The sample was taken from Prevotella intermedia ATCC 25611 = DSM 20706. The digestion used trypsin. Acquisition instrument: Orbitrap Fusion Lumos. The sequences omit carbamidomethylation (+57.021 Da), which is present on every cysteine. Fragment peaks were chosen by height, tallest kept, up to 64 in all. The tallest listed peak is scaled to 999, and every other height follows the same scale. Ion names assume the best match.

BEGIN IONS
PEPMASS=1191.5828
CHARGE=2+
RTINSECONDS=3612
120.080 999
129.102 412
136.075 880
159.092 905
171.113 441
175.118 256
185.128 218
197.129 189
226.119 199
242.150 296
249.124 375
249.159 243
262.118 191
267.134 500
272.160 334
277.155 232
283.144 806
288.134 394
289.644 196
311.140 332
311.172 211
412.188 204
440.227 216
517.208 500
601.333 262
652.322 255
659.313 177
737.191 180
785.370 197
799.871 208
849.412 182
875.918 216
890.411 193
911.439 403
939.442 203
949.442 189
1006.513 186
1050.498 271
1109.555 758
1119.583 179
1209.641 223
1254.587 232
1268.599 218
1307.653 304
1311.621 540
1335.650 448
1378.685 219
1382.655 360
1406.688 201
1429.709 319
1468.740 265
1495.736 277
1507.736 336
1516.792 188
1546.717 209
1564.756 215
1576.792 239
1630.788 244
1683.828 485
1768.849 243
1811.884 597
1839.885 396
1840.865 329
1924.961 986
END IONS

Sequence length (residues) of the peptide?
Number of residues: 22.

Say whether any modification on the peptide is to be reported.
No, none.

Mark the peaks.
120.080 = F immonium; 136.075 = Y immonium; 159.092 = W immonium; 171.113 = b2; 185.128 = int. AL; 242.150 = int. GAL; 249.124 = y2-H2O; 249.159 = int. LY-CO; 262.118 = int. GFG; 267.134 = y2; 272.160 = b3; 277.155 = int. LY; 283.144 = int. YF-CO; 288.134 = int. TW; 311.140 = int. YF; 412.188 = y3-H2O; 440.227 = b4-H2O; 659.313 = b7; 875.918 = b17-H2O^2; 911.439 = b18-H2O^2; 1109.555 = b10; 1307.653 = a12; 1335.650 = b12; 1378.685 = a13; 1406.688 = b13; 1429.709 = y13; 1507.736 = b14; 1564.756 = b15; 1576.792 = y14; 1768.849 = b17; 1811.884 = a18; 1839.885 = b18

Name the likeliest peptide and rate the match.
GLTWGGSFFRPEATGFGALYFT
Match probability: 0.99

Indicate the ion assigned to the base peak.
At m/z 120.080 the ion is F immonium, which denotes the immonium ion of phenylalanine.